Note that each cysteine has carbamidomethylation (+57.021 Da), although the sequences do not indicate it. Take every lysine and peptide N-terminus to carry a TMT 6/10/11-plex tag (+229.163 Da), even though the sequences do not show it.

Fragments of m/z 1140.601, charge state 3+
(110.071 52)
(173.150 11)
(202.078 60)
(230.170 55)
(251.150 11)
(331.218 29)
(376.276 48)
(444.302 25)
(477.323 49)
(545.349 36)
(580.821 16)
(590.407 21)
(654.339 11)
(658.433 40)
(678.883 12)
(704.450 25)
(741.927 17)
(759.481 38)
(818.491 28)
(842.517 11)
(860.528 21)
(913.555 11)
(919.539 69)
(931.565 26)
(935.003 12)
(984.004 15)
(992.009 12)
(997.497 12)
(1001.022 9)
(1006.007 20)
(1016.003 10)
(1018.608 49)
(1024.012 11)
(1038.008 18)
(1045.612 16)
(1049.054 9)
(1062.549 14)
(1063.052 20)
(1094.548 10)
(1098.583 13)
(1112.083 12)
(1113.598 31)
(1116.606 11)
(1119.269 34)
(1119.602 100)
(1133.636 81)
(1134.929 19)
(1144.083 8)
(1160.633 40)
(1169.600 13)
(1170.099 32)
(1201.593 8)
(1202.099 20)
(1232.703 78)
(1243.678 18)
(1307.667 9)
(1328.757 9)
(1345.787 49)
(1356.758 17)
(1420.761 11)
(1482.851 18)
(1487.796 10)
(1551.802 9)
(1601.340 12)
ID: none found

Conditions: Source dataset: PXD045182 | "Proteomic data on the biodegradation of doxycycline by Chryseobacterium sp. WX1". The sample was obtained from Chryseobacterium sp. P567. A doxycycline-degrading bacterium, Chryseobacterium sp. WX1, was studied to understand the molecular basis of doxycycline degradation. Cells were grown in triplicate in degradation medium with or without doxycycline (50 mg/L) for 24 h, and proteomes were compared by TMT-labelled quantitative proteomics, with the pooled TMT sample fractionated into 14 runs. Sample details: strain: WX1; material: cells; time: 24 h; medium: doxycycline degradation medium. The proteins underwent trypsin digestion. The spectra come from Orbitrap Exploris 480, and fragmentation was by HCD.